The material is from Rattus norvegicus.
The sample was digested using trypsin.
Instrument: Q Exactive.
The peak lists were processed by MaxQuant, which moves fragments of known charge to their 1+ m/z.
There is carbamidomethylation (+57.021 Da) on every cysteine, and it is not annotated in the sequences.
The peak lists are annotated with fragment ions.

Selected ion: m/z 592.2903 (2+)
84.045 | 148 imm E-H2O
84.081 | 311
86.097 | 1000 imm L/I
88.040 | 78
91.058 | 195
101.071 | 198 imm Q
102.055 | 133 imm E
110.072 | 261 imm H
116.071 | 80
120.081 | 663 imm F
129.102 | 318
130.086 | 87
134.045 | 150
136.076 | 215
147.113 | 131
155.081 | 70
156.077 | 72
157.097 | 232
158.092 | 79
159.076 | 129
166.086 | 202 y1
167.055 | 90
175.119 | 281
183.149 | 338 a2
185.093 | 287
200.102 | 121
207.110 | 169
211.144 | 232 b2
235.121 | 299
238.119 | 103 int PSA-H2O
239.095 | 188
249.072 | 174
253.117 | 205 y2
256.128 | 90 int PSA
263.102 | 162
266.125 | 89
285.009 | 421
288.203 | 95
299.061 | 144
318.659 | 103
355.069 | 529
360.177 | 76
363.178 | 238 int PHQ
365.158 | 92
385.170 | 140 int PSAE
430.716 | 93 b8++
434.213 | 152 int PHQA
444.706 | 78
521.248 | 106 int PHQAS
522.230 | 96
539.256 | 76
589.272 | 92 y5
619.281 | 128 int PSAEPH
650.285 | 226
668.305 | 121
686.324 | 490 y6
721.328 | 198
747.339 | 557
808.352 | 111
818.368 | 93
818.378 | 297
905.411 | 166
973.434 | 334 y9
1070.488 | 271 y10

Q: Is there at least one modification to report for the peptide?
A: The answer is no.

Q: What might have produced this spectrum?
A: LPSAEPHQASF (very high, 99%)

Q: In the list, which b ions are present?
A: b2 and b8.

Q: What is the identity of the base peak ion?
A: m/z 86.097 is identified as imm L/I, representing the immonium ion of leucine or isoleucine.

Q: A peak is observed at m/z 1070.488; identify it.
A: m/z 1070.488: y10, the last 10 residues (PSAEPHQASF), charge 1+.